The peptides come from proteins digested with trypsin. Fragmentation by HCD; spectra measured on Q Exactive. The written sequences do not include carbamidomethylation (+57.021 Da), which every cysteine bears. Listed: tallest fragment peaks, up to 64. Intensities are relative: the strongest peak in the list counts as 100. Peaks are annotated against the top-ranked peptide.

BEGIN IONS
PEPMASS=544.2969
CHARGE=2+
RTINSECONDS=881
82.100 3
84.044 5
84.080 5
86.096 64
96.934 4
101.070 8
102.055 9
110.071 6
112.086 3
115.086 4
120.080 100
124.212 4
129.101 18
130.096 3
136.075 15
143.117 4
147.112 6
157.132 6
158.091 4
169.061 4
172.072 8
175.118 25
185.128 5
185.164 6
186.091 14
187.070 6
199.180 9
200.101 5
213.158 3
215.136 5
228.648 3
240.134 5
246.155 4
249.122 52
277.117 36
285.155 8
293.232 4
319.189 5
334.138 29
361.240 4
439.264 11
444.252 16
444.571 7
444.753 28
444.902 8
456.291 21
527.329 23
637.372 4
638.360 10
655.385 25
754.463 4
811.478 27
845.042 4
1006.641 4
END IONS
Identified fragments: 175.12 -> y1 | 246.16 -> y2 | 456.29 -> y4 | 527.33 -> y5 | 655.39 -> y6 | 811.48 -> y8 | 277.12 -> b2 | 334.14 -> b3 | 158.09 -> y1-NH3 | 439.26 -> y4-NH3 | 638.36 -> y6-NH3 | 249.12 -> a2 | 157.13 -> int. LA-CO | 169.06 -> int. EG-H2O | 185.13 -> int. LA | 187.07 -> int. EG | 200.10 -> int. QA | 285.16 -> int. GVQ | 84.04 -> imm(E-H2O) | 86.10 -> imm(L/I) | 101.07 -> imm(Q) | 102.06 -> imm(E) | 112.09 -> imm(R-NH3) | 120.08 -> imm(F)
Match: FEGVQAPLAR
Confidence in the match: 0.99
Other candidates: none in contention
PTMs: none
Molecular formula: C49H78N14O14
Monoisotopic mass: 1086.5822 Da
Bond coverage: 7 of 9
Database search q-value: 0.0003
Precursor neutral mass: 1086.579 Da
Order not fixed by the main ion series: F1-E2, P7-L8